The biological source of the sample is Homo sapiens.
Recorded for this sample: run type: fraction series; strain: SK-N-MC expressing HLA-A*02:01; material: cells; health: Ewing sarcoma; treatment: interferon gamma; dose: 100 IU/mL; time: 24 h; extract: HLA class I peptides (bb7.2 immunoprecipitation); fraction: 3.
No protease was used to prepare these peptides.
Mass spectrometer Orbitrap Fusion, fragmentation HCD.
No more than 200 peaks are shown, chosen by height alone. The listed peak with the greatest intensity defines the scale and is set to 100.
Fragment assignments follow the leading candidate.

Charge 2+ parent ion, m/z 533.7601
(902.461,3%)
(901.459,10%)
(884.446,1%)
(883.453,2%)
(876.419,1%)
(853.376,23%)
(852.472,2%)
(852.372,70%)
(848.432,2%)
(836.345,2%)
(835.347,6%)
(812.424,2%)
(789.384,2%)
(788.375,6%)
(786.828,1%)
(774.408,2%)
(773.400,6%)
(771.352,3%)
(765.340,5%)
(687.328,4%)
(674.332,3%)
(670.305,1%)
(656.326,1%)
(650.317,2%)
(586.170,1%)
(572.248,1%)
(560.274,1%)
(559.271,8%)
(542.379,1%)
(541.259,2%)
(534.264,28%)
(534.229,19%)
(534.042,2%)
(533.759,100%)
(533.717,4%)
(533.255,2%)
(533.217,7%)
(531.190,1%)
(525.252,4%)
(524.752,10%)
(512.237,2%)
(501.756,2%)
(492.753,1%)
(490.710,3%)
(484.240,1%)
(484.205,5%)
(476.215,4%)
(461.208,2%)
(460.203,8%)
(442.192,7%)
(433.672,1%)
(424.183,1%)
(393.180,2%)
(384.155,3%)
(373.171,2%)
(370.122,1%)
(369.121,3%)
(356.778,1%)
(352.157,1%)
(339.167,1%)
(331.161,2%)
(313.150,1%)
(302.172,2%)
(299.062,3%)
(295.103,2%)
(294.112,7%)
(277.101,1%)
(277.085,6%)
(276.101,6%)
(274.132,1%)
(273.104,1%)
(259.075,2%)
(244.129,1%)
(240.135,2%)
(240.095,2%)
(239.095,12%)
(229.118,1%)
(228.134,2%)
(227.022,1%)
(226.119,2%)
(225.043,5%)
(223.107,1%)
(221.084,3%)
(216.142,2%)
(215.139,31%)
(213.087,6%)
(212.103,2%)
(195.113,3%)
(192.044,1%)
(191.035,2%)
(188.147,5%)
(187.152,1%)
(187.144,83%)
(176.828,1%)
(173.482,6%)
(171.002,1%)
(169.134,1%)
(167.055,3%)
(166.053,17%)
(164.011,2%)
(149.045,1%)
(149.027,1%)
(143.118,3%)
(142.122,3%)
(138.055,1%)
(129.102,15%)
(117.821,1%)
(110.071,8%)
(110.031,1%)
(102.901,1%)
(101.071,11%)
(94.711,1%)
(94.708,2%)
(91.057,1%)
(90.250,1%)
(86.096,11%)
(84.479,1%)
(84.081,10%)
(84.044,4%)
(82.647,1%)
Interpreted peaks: 166.053 (y1), 294.112 (y2), 393.180 (y3), 650.317 (y5), 765.340 (y6), 852.372 (y7), 215.139 (b2), 302.172 (b3), 674.332 (b6), 773.400 (b7), 901.459 (b8), 276.101 (y2-H2O), 277.085 (y2-NH3), 788.375 (y7-CH4SO), 835.347 (y7-NH3), 656.326 (b6-H2O), 883.453 (b8-H2O), 884.446 (b8-NH3), 187.144 (a2), 501.756 (prec-CH4SO++), 524.752 (prec-H2O++), 533.759 (prec++), 228.134 (VQ internal), 229.118 (EV internal), 244.129 (DK internal), 313.150 (SDK-H2O internal), 331.161 (SDK internal), 373.171 (DKE internal), 460.203 (SDKE internal), 84.044 (imm. E-H2O), 84.081 (imm. K-NH3), 86.096 (imm. L/I), 101.071 (imm. Q), 167.055 (y1 M+1), 188.147 (a2 M+1), 216.142 (b2 M+1), 461.208 (SDKE internal M+1), 525.252 (prec-H2O++ M+1), 534.264 (prec++ M+1), 774.408 (b7 M+1), 789.384 (y7-CH4SO M+1), 836.345 (y7-NH3 M+1), 853.376 (y7 M+1), 902.461 (b8 M+1)
Putative peptide: TLSDKEVQM[Oxidation], 0.99
PTMs: oxidation on M9; Elemental formula: C43H75N11O18S; Mass error: +4.1 ppm; Intensity explained: 71%; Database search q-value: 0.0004; Taxon: Homo sapiens; Observed mass: 1065.506 Da